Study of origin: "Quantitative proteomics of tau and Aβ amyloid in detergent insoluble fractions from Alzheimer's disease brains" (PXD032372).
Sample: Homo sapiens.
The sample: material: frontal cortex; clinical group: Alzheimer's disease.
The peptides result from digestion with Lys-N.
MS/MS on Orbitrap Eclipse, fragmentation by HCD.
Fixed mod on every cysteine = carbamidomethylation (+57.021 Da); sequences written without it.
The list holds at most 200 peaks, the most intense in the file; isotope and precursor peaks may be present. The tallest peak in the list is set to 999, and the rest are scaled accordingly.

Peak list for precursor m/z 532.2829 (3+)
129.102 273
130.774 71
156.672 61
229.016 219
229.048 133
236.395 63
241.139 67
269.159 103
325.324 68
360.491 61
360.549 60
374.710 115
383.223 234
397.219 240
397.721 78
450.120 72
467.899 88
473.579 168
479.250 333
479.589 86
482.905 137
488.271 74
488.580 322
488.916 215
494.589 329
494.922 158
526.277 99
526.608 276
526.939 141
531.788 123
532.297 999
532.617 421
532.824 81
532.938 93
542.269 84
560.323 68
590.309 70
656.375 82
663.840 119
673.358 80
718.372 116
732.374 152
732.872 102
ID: KERELHEKFEHL
Posterior probability: 90%
Mods: none | Monoisotopic mass: 1593.8263 Da | Share of listed intensity explained: 23% | Backbone bonds with an ion: 5 of 11 | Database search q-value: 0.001 | From protein: Septin-8 (SEPTIN8, Q92599) | Residues: 362-373 | Precursor neutral mass: 1593.827 Da | Order not fixed by the main ion series: K1-L5, K8-E10
Peak labels:
y2+: 269.159
b6++: 397.219
b6++ isotope: 397.721
precursor-H2O+++: 526.277
precursor-NH3+++: 526.608
precursor-NH3+++ isotope: 526.939
int. HEKF: 542.269
b9-H2O++: 590.309
b5+: 656.375
b10++: 663.840
y5+: 673.358
b11++: 732.374
b11++ isotope: 732.872